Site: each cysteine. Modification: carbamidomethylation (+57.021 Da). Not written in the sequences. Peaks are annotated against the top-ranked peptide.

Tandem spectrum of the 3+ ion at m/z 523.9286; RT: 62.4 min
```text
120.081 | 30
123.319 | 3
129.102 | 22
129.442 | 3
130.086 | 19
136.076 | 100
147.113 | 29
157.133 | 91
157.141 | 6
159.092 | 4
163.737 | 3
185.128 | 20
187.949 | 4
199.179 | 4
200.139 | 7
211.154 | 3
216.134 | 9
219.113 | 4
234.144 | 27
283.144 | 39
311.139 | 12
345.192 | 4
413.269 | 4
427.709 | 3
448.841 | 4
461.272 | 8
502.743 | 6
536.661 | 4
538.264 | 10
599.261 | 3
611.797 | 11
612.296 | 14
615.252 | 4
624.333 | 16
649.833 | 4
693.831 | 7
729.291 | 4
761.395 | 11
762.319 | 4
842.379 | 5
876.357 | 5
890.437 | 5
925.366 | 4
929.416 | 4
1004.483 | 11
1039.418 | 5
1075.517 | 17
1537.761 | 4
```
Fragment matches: 120.081 immonium F; 129.102 y1-H2O+; 130.086 y1-NH3+; 136.076 immonium Y; 147.113 y1+; 157.133 a2+; 185.128 b2+; 216.134 y2-H2O+; 219.113 int(FA); 234.144 y2+; 283.144 int(YF-CO); 311.139 int(YF); 461.272 y4+; 502.743 y8++; 538.264 y9++; 611.797 y10++; 612.296 y10++ iso1; 624.333 y5+; 761.395 y6+; 890.437 y7+; 929.416 b8-NH3+; 1004.483 y8+; 1075.517 y9+
Sequence: ALYFANEHYNISK [0.99]
Modifications: none
Monoisotopic mass: 1568.7623 Da
Order not shown by the fragments: A1-L2, N10-I11

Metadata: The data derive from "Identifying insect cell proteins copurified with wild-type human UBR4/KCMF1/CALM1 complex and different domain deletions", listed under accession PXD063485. Organism(s): Trichoplusia ni. The sample: strain: High Five cells; material: purified recombinant human UBR4/KCMF1/CALM1 complex with copurified insect proteins; extract: HisTrap affinity and size-exclusion purification. Proteolysis was carried out with trypsin. Mass spectrometer: Orbitrap Exploris 480. Fragmentation method: HCD.